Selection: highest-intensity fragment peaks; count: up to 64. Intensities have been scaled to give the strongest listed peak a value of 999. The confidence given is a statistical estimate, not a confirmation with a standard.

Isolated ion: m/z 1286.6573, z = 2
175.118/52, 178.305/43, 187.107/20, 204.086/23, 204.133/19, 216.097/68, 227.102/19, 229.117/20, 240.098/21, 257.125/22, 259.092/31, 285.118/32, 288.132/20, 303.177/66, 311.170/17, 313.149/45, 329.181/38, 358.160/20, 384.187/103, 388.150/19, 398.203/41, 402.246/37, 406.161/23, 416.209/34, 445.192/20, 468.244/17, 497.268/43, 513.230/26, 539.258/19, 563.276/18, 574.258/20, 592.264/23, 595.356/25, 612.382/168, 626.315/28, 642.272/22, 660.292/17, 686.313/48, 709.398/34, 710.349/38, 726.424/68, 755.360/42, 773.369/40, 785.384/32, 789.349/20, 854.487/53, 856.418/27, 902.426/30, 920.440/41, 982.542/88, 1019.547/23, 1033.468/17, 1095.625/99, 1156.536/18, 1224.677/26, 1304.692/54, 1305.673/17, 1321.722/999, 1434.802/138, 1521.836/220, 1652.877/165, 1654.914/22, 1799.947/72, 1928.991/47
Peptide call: no reliable match
Neutral mass: 2571.300 Da

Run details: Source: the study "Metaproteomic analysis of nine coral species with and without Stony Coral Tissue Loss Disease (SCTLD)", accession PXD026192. Conditions of this sample: organism: Dichocoenia stokesii; material: coral nubbin (tissue with skeleton). Protease used: trypsin. Instrument | Orbitrap Fusion Lumos.